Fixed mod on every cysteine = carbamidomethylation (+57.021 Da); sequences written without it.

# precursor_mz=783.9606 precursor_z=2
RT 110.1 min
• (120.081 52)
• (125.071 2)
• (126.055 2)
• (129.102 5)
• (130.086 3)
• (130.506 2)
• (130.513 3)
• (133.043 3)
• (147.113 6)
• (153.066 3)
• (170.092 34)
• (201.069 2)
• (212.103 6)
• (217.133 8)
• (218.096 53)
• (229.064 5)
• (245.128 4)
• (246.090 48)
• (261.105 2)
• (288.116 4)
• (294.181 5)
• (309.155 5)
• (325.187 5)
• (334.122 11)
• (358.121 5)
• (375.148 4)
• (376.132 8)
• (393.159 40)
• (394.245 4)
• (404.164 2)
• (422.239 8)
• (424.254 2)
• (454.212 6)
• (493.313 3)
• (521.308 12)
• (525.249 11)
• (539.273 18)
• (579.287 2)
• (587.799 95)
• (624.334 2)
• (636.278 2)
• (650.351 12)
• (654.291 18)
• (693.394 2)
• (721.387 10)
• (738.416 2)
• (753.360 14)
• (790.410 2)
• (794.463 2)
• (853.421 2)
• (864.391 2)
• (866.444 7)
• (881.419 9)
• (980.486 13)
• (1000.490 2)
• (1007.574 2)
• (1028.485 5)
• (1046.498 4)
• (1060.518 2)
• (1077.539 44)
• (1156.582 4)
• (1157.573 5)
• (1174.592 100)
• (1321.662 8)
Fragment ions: 120.081 -> imm F | 794.463 -> y(7)+ | 1007.574 -> y(9)+
Rank 1: LVSFLNVAHNAILR (very low)
Neutral mass: 1565.907 Da

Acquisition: Sample from Bos taurus. The sample: material: rod outer segment membranes. Digest: trypsin. The fragmentation method was HCD, and the measurements were made on Orbitrap Exploris 480.